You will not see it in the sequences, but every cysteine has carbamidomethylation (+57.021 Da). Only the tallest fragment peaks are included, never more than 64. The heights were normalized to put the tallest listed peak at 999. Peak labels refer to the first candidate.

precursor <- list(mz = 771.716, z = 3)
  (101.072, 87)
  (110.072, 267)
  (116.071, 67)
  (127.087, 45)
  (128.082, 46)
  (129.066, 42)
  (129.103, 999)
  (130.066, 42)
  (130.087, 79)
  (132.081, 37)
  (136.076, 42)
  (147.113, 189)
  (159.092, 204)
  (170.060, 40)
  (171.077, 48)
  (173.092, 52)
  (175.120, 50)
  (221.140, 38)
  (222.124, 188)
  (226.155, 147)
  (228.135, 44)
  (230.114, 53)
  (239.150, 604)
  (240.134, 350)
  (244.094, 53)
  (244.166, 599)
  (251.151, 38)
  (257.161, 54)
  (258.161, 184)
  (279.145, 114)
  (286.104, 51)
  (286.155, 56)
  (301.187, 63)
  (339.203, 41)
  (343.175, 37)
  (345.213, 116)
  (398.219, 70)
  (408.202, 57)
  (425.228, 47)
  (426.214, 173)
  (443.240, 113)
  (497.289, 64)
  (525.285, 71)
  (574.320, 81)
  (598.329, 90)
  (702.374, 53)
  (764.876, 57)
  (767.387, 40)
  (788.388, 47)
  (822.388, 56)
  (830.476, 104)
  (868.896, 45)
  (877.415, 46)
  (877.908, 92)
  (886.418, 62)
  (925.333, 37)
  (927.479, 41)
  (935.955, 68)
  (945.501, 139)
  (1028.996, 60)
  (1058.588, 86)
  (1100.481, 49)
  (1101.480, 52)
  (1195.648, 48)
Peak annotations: y1 +K 147.113 | y2 +P 244.166 | y3 +T 345.213 | y5 +TQ 574.320 | y6 +Q 702.374 | y7 +K 830.476 | y8 +D 945.501 | y9 +L 1058.588 | y10 +H 1195.648 | y10²⁺ 598.329 | y13²⁺ +SMD 764.876 | y14²⁺ +D 822.388 | y15²⁺ +Q 886.418 | y16²⁺ +V 935.955 | y17²⁺ +W 1028.996 | b2 +QK 257.161 | b3 +W 443.240 | b3²⁺ 222.124 | y1-H2O 129.103 | y1-NH3 130.087 | y2-H2O 226.155 | y4-H2O²⁺ 228.135 | y15-H2O²⁺ 877.415 | y15-NH3²⁺ 877.908 | b2-H2O 239.150 | b2-NH3 240.134 | b3-H2O 425.228 | b3-NH3 426.214 | b4-NH3 525.285 | b6-H2O 767.387 | b9-H2O 1100.481 | a1 101.072 | int QT 230.114 | int QD 244.094 | int HL 251.151 | int WV-CO 258.161 | int WV 286.155 | immonium H 110.072 | immonium W 159.092 | b9-H2O 13C 1101.480
Peptide call: QKWVQDSMDHLDKQTQTPK 99%
Modified residues: none
Order not shown by the fragments: Q1-K2, S7-D9, T15-Q16

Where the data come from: The sample under study is from Homo sapiens. Digestion of the proteins employed trypsin. Acquired with HCD fragmentation.